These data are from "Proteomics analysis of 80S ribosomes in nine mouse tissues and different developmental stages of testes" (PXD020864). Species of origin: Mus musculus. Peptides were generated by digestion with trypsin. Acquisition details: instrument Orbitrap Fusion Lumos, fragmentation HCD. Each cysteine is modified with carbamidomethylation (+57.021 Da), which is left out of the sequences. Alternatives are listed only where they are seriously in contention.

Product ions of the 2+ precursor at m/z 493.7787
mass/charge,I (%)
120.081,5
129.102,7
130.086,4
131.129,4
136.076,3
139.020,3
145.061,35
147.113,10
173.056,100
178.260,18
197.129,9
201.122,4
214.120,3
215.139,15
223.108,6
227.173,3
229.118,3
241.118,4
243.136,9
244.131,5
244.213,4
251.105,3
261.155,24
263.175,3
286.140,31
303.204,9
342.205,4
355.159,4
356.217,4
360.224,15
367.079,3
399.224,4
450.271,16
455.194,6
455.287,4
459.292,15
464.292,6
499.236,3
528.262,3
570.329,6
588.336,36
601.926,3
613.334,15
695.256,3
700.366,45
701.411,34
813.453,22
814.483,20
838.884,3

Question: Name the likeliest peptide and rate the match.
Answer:
#1 (carb)-ELLEVVNK: fairly high

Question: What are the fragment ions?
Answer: y1-H2O (129.102); y1-NH3 (130.086); a1 (145.061); y1 (147.113); b1 (173.056); int(EV-CO) (201.122); int(VN) (214.120); int(LE-CO) (215.139); int(LL) (227.173); int(EV) (229.118); int(LE) (243.136); y2-NH3 (244.131); y2 (261.155); b2 (286.140); y6-H2O++ (342.205); int(LLE) (356.217); y3 (360.224); b3 (399.224); int(LLEV) (455.287); y4 (459.292); b4 (528.262); y5-H2O (570.329); y5 (588.336)